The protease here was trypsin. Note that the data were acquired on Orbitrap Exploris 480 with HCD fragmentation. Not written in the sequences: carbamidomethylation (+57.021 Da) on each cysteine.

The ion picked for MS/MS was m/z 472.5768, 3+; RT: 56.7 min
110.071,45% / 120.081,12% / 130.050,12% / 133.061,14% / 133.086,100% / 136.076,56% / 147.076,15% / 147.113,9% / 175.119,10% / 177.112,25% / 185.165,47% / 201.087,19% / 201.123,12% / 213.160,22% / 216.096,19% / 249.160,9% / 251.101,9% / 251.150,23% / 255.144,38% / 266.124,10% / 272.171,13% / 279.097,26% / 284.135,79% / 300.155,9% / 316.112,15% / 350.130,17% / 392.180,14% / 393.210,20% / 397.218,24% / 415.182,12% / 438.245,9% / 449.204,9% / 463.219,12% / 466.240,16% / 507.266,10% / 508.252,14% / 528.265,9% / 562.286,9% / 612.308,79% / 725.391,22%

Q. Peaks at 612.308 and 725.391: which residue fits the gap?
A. Peak-to-peak difference 113.083; matches leucine or isoleucine (L/I), residue mass 113.084.

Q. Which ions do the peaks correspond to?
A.
147.08 → y(1)+
284.14 → y(2)+
397.22 → y(3)+
612.31 → y(5)+
725.39 → y(6)+
213.16 → b(2)+
562.29 → b(5)+
130.05 → y(1)-NH3+
266.12 → y(2)-H2O+
507.27 → y(4)-H2O+
508.25 → y(4)-NH3+
185.17 → a(2)+
201.09 → int AE
201.12 → int IS
216.10 → int SQ
251.10 → int YD-CO
251.15 → int IH
279.10 → int YD
316.11 → int DAE
392.18 → int LYD
463.22 → int LYDA
466.24 → int SQIH
110.07 → Imm-H
136.08 → Imm-Y

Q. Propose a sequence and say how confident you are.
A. VLYDAEISQIHQ
Match confidence: very strong, 99%